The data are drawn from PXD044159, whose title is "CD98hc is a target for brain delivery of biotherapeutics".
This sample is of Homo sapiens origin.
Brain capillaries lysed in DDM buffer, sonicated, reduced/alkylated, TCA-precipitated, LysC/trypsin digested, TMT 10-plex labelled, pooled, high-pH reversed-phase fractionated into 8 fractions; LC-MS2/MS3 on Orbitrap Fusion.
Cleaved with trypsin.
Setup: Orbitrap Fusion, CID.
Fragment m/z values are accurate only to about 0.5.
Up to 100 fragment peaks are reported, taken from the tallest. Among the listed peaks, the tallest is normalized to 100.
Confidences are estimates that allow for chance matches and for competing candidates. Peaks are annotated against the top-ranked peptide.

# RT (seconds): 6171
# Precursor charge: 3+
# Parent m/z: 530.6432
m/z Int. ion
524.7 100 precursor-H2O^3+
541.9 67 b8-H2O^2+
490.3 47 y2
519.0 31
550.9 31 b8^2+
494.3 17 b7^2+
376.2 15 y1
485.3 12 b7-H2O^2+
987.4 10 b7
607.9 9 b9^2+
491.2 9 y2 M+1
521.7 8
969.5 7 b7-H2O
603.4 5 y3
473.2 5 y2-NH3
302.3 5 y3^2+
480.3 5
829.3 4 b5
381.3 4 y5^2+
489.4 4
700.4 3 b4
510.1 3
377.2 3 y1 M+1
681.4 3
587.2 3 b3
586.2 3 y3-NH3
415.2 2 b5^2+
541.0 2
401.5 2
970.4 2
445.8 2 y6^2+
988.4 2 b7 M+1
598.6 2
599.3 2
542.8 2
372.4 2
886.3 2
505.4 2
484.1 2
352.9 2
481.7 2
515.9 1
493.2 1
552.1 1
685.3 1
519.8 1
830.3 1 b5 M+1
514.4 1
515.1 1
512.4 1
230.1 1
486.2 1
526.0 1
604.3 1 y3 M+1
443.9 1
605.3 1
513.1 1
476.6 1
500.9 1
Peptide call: (+229.16)-LN(+0.98)EIEGTLNK(+229.16)
Match confidence: 95%
Modified residues: a TMT 6/10/11-plex tag on the N-terminus, deamidation on N2 and a TMT 6/10/11-plex tag on K10 | Formula: C64[13C]8H122N14[15N]2O23 | Theoretical neutral mass: 1588.9078 Da | Cleavages seen: 6 of 9 | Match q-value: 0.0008 | Organism: Homo sapiens | Observed mass: 1588.908 Da